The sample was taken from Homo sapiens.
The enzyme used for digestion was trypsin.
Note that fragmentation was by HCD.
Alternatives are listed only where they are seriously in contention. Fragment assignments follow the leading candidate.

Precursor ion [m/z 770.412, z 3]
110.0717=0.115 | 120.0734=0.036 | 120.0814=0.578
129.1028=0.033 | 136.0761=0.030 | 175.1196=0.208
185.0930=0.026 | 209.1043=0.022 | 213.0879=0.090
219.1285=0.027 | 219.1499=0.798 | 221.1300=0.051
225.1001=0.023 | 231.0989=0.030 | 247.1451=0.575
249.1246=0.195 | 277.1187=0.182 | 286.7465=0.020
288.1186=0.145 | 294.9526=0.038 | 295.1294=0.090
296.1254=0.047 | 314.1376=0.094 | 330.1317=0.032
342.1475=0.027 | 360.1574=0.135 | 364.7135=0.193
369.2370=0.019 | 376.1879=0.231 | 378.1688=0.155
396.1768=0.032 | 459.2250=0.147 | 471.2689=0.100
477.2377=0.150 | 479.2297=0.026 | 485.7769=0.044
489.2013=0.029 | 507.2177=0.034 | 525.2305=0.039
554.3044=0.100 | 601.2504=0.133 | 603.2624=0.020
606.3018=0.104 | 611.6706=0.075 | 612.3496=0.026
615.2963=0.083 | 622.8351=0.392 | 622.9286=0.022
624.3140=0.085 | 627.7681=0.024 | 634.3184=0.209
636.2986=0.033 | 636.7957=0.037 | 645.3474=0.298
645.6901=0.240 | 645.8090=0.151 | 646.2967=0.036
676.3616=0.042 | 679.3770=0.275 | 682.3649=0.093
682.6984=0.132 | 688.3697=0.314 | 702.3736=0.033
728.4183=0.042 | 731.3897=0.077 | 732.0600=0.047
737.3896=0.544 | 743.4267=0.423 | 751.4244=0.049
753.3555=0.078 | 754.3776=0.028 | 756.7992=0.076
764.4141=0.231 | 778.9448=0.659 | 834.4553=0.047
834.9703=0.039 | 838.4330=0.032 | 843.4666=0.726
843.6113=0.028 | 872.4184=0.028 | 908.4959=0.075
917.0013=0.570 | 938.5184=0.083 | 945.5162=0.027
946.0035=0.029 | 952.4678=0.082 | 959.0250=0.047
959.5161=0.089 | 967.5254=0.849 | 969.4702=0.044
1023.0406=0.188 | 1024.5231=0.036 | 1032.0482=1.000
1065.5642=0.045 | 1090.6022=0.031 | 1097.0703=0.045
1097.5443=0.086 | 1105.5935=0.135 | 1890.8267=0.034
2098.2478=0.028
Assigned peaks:
mz,ion
110.0717,imm H
120.0814,imm F
175.1196,y(1)
213.0879,internal ET-H2O
219.1499,a(2)
221.1300,internal TF-CO
231.0989,internal ET
247.1451,b(2)
249.1246,internal TF
277.1187,internal FE
360.1574,internal FET-H2O
364.7135,y(6)++
376.1879,b(3)
378.1688,internal FET
459.2250,b(4)-H2O
471.2689,y(4)
477.2377,b(4)
485.7769,y(8)++
554.3044,y(9)++
622.8351,y(10)++
679.3770,y(11)++
688.3697,y(17)+++
728.4183,y(6)
737.3896,y(18)+++
743.4267,y(12)++
753.3555,b(6)
764.4141,parent-H2O+++
778.9448,y(13)++
834.4553,y(14)-H2O++
843.4666,y(14)++
908.4959,y(15)-NH3++
917.0013,y(15)++
967.5254,y(16)++
1023.0406,y(17)-H2O++
1032.0482,y(17)++
1065.5642,b(9)
1097.0703,y(18)-NH3++
Best candidate: VFETFEAKIHHLETRPAQR, probability 99%
Modified residues: none
Calculated monoisotopic mass: 2308.2076 Da
Matched intensity: 73%
Cleavages seen: 14 of 18
Neutral mass: 2308.214 Da